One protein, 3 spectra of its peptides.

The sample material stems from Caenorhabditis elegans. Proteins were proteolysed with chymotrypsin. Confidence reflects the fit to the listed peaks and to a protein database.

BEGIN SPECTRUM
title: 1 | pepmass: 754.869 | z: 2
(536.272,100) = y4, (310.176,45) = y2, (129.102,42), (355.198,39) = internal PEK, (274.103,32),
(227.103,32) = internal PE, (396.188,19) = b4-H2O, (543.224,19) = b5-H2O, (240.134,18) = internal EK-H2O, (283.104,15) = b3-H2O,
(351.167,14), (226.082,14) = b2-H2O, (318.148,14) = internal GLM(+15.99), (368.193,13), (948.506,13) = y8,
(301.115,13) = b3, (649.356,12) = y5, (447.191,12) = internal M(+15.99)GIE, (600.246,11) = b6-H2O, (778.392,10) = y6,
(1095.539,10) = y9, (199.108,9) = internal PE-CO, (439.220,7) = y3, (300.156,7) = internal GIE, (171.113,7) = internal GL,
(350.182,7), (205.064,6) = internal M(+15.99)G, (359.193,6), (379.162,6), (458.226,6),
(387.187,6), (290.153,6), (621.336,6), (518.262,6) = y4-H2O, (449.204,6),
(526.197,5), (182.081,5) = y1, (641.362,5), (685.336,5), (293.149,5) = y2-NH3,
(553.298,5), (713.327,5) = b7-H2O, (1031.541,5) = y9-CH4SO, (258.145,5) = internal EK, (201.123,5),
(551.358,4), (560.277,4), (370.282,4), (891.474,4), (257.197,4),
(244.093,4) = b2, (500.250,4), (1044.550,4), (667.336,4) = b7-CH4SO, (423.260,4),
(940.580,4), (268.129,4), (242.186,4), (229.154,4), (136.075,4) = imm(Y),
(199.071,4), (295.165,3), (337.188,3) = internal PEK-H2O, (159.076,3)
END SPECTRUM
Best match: ENGLM(+15.99)GIEIPEKY, 99%

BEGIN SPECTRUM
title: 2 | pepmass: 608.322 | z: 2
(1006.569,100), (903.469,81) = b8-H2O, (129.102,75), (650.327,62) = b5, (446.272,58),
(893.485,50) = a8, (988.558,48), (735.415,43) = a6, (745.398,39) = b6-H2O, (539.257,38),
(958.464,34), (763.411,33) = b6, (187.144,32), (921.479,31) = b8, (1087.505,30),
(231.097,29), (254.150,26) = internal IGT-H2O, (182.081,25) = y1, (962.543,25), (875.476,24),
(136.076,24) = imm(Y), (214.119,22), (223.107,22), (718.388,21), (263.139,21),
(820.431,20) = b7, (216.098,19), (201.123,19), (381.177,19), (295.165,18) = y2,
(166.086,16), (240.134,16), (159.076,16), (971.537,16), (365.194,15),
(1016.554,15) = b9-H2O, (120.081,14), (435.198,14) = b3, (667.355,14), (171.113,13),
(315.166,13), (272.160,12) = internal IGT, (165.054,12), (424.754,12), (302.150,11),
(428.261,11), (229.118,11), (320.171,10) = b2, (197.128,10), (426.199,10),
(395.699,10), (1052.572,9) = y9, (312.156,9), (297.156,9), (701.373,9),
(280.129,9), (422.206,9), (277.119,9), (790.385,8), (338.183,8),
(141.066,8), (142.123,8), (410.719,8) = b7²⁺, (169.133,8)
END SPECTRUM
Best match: YRDSKIGTIY, 99%

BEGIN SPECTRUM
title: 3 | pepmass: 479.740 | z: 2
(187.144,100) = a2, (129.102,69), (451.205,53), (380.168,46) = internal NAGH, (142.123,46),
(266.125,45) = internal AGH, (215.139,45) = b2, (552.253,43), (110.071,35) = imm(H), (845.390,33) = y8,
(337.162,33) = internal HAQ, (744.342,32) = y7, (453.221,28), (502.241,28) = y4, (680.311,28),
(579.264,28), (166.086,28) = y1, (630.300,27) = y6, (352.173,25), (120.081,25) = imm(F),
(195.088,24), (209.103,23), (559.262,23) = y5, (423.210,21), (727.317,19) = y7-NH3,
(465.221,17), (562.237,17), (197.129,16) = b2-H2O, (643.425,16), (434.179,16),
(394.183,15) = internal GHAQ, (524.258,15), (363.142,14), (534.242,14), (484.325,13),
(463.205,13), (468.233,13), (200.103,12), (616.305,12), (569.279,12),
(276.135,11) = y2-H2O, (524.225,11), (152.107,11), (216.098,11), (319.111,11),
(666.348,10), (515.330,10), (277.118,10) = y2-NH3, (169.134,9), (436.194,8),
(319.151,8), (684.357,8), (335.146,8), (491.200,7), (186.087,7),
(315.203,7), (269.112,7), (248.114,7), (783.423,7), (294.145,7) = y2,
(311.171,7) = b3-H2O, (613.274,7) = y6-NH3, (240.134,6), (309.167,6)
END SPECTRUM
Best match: ITNAGHAQF, 99%

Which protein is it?
Short/branched chain specific acyl-CoA dehydrogenase, mitochondrial (acdh-3, O44549).

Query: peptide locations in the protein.
ENGLMGIEIPEKY (82-94), ITNAGHAQF (191-199), YRDSKIGTIY (387-396).

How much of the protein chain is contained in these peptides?
Residues covered: 32; residues in the protein: 419; coverage: 8%.